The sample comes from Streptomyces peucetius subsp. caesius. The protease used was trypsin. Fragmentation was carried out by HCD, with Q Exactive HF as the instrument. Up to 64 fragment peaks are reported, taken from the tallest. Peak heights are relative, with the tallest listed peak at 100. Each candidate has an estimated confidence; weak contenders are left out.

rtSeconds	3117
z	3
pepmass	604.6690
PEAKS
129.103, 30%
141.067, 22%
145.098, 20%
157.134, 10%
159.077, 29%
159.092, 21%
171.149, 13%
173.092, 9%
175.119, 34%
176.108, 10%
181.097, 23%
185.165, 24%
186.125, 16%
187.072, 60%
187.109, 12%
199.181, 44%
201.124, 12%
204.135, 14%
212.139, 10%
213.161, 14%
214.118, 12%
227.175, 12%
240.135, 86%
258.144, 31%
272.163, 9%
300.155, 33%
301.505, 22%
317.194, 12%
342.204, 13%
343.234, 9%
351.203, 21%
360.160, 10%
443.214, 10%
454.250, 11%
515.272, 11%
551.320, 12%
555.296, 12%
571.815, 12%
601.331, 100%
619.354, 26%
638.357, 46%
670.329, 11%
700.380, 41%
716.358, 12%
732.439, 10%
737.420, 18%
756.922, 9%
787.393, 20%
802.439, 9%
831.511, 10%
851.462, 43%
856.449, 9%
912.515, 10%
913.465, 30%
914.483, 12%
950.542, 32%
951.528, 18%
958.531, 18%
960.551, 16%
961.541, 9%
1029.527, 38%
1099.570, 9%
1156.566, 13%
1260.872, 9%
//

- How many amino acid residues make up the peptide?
  Length: 18 residues.

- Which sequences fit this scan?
  GELLGSLLGGKADPVTER (99%)

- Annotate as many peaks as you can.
  * 159.077 = a2
* 175.119 = y1
* 187.072 = b2
* 240.135 = int. LGS-H2O
* 258.144 = int. LGS
* 272.163 = a3
* 300.155 = b3
* 515.272 = y10++
* 571.815 = y11++
* 601.331 = y5
* 619.354 = y12-H2O++
* 700.380 = y14++
* 716.358 = y6
* 756.922 = y15++
* 787.393 = y7
* 1029.527 = y10

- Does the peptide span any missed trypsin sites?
  1 found, after K11.

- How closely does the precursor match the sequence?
  Theory gives m/z 604.6669; the error is then +3.5 ppm.

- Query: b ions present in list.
  b2 and b3.